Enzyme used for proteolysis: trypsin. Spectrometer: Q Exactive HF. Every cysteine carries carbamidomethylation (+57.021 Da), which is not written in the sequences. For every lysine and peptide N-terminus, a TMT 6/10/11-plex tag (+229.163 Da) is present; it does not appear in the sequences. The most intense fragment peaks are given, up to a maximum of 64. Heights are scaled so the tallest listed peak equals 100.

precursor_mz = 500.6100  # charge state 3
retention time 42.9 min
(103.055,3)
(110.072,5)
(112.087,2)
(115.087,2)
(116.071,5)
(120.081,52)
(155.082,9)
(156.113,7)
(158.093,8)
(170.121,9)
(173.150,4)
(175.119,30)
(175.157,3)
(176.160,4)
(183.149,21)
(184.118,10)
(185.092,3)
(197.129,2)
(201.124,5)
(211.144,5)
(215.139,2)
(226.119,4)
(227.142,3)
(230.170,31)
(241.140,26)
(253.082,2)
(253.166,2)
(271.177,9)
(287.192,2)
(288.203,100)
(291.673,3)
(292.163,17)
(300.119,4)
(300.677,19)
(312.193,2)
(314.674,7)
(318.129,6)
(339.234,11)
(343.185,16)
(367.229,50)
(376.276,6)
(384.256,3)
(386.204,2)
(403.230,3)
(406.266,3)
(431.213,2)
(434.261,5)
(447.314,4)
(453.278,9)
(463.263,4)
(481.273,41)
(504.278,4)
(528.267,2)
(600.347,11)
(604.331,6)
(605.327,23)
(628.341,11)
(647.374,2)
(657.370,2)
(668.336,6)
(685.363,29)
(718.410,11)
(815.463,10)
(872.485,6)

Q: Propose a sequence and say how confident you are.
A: HNFGPITTDIR (firm)

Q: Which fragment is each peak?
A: y1 (175.12), y2 (288.20), y3 (403.23), y4 (504.28), y5 (605.33), y6 (718.41), y7 (815.46), y8 (872.49), b1 (367.23), b1²⁺ (184.12), b2 (481.27), b2²⁺ (241.14), b3 (628.34), b3²⁺ (314.67), b4 (685.36), b4²⁺ (343.19), y1-NH3 (158.09), y2-NH3 (271.18), y3-NH3 (386.20), b2-H2O (463.26), b4-NH3 (668.34), a1 (339.23), a2 (453.28), a3 (600.35), a4 (657.37), int(GP) (155.08), int(PI-CO) (183.15), int(IT-H2O) (197.13), int(PI) (211.14), int(IT) (215.14), int(TTD-H2O) (300.12), int(PIT) (312.19), int(TTD) (318.13), int(ITTD) (431.21), int(PITTD) (528.27), Imm-H (110.07), Imm-R-NH3 (112.09), Imm-F (120.08), cleaved tag (230.17)

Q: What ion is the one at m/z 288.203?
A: At m/z 288.203 the ion is y2, which denotes the last 2 residues (IR), charge 1+.

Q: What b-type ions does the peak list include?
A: b1, b2, b3 and b4.

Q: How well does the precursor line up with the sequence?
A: The theoretical value, m/z 500.6104, yields a relative error of -0.9 ppm.

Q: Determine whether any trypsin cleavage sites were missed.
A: There are none.